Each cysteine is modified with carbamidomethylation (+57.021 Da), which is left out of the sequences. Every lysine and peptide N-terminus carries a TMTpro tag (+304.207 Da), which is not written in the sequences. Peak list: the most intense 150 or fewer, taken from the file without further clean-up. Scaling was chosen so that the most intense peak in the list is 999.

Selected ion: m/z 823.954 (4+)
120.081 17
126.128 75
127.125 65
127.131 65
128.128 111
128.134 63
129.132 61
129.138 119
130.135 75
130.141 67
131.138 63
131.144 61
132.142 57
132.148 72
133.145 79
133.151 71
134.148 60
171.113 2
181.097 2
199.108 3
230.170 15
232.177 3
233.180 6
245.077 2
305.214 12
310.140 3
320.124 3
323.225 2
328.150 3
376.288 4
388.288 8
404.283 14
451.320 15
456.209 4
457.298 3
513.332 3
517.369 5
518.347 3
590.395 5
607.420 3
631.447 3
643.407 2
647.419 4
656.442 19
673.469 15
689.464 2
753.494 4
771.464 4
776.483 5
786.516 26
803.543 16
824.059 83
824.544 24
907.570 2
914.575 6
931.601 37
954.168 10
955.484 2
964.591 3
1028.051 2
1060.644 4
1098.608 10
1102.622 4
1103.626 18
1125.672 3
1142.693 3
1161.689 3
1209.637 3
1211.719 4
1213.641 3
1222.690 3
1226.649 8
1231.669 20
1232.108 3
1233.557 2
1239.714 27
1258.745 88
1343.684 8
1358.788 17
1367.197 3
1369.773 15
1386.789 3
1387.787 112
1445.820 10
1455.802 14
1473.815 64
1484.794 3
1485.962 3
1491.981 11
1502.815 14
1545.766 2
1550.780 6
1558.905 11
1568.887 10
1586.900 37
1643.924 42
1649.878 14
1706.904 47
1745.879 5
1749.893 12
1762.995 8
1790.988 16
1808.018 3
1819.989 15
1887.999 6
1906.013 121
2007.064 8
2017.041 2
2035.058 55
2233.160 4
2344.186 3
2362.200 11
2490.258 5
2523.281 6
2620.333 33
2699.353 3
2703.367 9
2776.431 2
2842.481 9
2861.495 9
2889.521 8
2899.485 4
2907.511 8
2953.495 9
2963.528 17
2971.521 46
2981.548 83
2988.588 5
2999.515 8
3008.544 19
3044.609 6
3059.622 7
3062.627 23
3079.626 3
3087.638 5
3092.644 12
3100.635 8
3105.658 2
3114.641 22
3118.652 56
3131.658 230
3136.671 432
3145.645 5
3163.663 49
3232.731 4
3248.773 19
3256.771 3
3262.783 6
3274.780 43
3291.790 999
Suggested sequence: VLRPPGGGSNFSLGFDEPTEQPVRK
Certainty: high
Competing matches: none close
Mods: only the fixed ones
Formula: C135[13C]14H236N36[15N]4O43
Theoretical neutral mass: 3291.7861 Da
Intensity explained: 47%
Bonds covered: 19 of 24
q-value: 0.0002
Protein: Jupiter microtubule associated homolog 1 (Jpt1, Q6AXU6)
Residues: 20-44
Organism: Rattus norvegicus
Neutral mass: 3291.787 Da
Stretches of unproven order: P5-S9, P22-V23
Fragment annotation: 1906.013 b16, 129.138 reporter, 1387.787 y9, 128.128 reporter, 1258.745 y8, 133.145 reporter, 130.135 reporter, 126.128 reporter, 132.148 reporter, 133.151 reporter, 130.141 reporter, 127.125 reporter, 127.131 reporter, 1473.815 b12, 131.138 reporter, 128.134 reporter, 131.144 reporter, 129.132 reporter, 134.148 reporter, 132.142 reporter, 2035.058 b17, 1706.904 y12, 1643.924 b14, 931.601 y5, 1586.900 b13, 2620.333 y22, 1239.714 b10, 786.516 y4-NH3, 656.442 b3-NH3, 1358.788 a11, 120.081 imm. F, 1790.988 b15, 803.543 y4, 673.469 b3, 451.320 y1, 1819.989 y13, 404.283 b1, 1455.802 b12-H2O, 1502.815 y10, 1649.878 y11, 305.214 tag ion, 1558.905 a13, 2362.200 b20, 1568.887 b13-H2O, 1445.820 a12, 2842.481 b24, 2007.064 a17, 2889.521 y24, 1762.995 a15, 1343.684 b23++, 1887.999 b16-H2O, 2523.281 y21, 914.575 y5-NH3, 2490.258 b21, 517.369 b2, 590.395 y2-NH3, 456.209 int. PTEQ, 1060.644 y6, 1211.719 a10, 753.494 b4-NH3, 376.288 a1, 2233.160 b19, 1386.789 b11, 1125.672 b9, 320.124 int. GFD, 1222.690 b10-NH3, 310.140 int. EPT-H2O, 1161.689 y7, 2344.186 b20-H2O, 964.591 b7-NH3, 328.150 int. EPT, 607.420 y2, 1484.794 y10-H2O, 2017.041 b17-H2O, 689.464 y3-NH3, 907.570 b6-NH3, 2776.431 y23

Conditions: The sample derives from Rattus norvegicus. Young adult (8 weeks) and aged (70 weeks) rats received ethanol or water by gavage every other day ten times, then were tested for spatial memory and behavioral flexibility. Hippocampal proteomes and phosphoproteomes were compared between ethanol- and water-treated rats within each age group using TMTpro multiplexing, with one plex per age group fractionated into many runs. The peptides result from digestion with trypsin. Note that the instrument was Q Exactive HF.